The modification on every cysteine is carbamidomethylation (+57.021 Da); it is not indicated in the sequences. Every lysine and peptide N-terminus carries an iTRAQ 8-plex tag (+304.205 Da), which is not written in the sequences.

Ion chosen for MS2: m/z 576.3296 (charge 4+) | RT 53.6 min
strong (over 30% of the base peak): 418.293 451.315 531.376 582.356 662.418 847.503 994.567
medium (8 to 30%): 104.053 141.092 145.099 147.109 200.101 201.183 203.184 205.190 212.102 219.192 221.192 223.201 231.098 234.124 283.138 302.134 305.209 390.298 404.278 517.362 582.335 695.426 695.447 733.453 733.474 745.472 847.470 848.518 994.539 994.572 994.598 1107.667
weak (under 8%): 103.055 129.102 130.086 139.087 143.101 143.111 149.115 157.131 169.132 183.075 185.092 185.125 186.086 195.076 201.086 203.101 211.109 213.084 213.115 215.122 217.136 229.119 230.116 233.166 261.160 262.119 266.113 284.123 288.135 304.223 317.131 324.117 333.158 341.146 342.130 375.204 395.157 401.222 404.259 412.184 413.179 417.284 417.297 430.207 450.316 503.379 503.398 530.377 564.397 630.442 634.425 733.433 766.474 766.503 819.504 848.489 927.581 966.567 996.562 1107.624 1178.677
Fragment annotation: 451.315 = y1+, 582.356 = y2+, 695.447 = y3+, 766.474 = y4+, 996.562 = y6+, 418.293 = b1+, 531.376 = b2+, 662.418 = b3+, 733.453 = b4+, 847.503 = b5+, 994.572 = b6+, 1178.677 = b8+, 390.298 = a1+, 503.379 = a2+, 634.425 = a3+, 819.504 = a5+, 966.567 = a6+, 157.131 = internal LA-CO, 183.075 = internal EA-H2O, 185.125 = internal LA, 186.086 = internal AN, 200.101 = internal AQ, 201.086 = internal EA, 203.101 = internal TE-CO, 213.084 = internal TE-H2O, 231.098 = internal TE, 234.124 = internal NF-CO, 261.160 = internal FL, 262.119 = internal NF, 284.123 = internal TEA-H2O, 302.134 = internal TEA, 430.207 = internal LMAN, 104.053 = imm(M), 305.209 = cleaved tag
Proposed sequence: ILMANFLAQTEALMK (confident)
Modified residues: only the fixed ones | Precursor mass error: -6.8 ppm | Share of listed intensity explained: 56% | Backbone bonds with an ion: 12 of 14 | Protein's organism: Felis catus | Precursor neutral mass: 2301.289 Da | Residues whose order the peaks leave open: L7-A8, T10-E11

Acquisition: The sample derives from Felis catus. The sample: time: 7 days post-infection. The proteins underwent trypsin digestion. The data come from TripleTOF 5600.